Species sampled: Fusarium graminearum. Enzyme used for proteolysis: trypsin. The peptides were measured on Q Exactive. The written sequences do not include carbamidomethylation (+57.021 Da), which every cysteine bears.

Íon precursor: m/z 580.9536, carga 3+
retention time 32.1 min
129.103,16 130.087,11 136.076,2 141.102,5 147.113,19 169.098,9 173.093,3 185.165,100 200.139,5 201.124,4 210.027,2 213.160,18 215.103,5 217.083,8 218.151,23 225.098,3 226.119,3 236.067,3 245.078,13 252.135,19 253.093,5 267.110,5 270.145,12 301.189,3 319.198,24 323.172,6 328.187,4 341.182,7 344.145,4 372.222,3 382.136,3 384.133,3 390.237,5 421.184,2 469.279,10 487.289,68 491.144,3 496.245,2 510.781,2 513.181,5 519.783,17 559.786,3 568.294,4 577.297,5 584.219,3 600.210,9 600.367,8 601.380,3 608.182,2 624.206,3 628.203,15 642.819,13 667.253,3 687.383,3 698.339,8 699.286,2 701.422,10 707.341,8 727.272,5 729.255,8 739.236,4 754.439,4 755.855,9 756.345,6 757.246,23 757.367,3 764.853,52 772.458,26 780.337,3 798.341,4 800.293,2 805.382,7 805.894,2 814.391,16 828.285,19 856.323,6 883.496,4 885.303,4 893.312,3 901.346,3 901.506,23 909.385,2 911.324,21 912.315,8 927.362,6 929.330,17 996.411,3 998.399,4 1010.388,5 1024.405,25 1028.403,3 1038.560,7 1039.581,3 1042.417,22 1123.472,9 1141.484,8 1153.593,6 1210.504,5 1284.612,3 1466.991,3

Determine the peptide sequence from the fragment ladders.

The precursor ion (m/z 580.9536, charge 3+) has a neutral mass of 1739.839 Da.

In the y series, reading runs from the C-terminus and begins at water plus a proton (19.018):
y1 147.113: +128.095 = K
y2 218.151: +71.038 = A
y3 319.198: +101.047 = T
y4 390.237: +71.039 = A
y5 487.289: +97.052 = P
y6 600.367: +113.078 = L/I
y7 701.422: +101.055 = T
y8 772.458: +71.036 = A
y9 901.506: +129.048 = E
y10 1038.560: +137.054 = H
y11 1153.593: +115.033 = D
Final y -> MH+: 587.25 = a gap that this step does not resolve

b ladder from the N-terminus, baseline proton = 1.007:
b2 213.160: +212.153 = maybe L/I + V; order not shown
b3 328.187: +115.027 = D
b? 1141.484: +813.297 = a gap that this step does not resolve

Between the cleavages of b 328.187 and y 1153.593, by the precursor mass: 260.07 = maybe E + M; order not shown

Partial sequence: [212.153]D[260.07]DHEATLPATAK. I and L are not distinguished.

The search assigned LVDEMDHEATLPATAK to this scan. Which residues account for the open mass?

The gap of 212.153 is LV, calculated 212.152.
The gap of 260.07 is EM, calculated 260.083.
Whole peptide: calculated 1739.840 Da, measured 1739.839.

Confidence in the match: 0.99
What each peak is: y1-H2O at 129.103, y1-NH3 at 130.087, PA-CO internal at 141.102, y1 at 147.113, PA internal at 169.098, AT internal at 173.093, a2 at 185.165, y2-H2O at 200.139, y2-NH3 at 201.124, b2 at 213.160, VD internal at 215.103, DE-CO internal at 217.083, y2 at 218.151, DH-CO internal at 225.098, DE internal at 245.078, PAT-H2O internal at 252.135, DH internal at 253.093, HE internal at 267.110, PAT internal at 270.145, y3-H2O at 301.189, y3 at 319.198, b3 at 328.187, PATA internal at 341.182, VDE internal at 344.145, y4-H2O at 372.222, DHE internal at 382.136, MDH internal at 384.133, y4 at 390.237, y5-H2O at 469.279, y5 at 487.289, DEMD internal at 491.144, y10-H2O++ at 510.781, EMDH internal at 513.181, y10++ at 519.783, y11-H2O++ at 568.294, y11++ at 577.297, y6 at 600.367, y12++ at 642.819, y13-H2O++ at 698.339, y7 at 701.422, y13++ at 707.341, y8-H2O at 754.439, y14-H2O++ at 755.855, y14-NH3++ at 756.345, y14++ at 764.853, y8 at 772.458, y15-H2O++ at 805.382, y15++ at 814.391, y9-H2O at 883.496, y9 at 901.506, y10 at 1038.560, b10-H2O at 1123.472, b10 at 1141.484, y11 at 1153.593